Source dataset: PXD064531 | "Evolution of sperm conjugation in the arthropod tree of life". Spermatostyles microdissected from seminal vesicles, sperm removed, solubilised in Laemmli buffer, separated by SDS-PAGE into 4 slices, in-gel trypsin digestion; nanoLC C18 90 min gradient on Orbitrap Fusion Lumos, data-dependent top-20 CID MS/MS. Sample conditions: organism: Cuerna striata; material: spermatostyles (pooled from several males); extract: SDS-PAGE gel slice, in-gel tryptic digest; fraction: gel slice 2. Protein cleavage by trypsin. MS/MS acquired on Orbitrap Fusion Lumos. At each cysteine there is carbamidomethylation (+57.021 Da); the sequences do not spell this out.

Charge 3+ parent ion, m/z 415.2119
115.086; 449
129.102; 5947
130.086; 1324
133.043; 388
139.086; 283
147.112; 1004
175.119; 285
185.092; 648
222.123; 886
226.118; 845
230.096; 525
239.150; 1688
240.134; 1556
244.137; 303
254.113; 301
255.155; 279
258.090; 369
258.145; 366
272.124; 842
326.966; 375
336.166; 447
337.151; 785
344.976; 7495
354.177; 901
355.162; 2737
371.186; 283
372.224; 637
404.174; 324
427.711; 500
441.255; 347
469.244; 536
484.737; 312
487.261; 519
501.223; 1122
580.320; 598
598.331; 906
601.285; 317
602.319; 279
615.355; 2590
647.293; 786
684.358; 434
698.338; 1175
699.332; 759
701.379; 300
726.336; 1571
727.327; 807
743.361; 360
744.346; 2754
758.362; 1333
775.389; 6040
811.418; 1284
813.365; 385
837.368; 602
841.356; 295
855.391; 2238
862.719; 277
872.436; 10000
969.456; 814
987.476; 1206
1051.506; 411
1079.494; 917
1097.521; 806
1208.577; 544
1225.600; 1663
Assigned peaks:
mz,ion
147.112,y(1) +K
372.224,y(3) +PQ
615.355,y(5) +SR
775.389,y(6) +C
872.436,y(7) +P
987.476,y(8) +D
469.244,b(4)
969.456,b(8)
1097.521,b(9) +Q
129.102,y(1)-H2O
130.086,y(1)-NH3
258.145,y(2)-NH3
598.331,y(5)-NH3
758.362,y(6)-NH3
427.711,y(7)-H2O^2+
239.150,b(2)-H2O
240.134,b(2)-NH3
354.177,b(3)-H2O
355.162,b(3)-NH3
226.118,b(4)-H2O^2+
855.391,b(7)-NH3
1079.494,b(9)-H2O
230.096,int. PC-CO
258.090,int. PC
404.174,int. CSR
501.223,int. PCSR
726.336,int. PCSRPQ
133.043,C(cam) immonium
Rank 1: QKDPCSRPQK [very high, 99%]
PTMs: only the fixed ones; Chemical formula: C50H86N18O17S; Calculated mass: 1242.6139 Da; Matched intensity: 63%; Cleavages seen: 7 of 9; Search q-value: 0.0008; Source protein: Uncharacterized protein (g.13461, A0A1B6FSX0)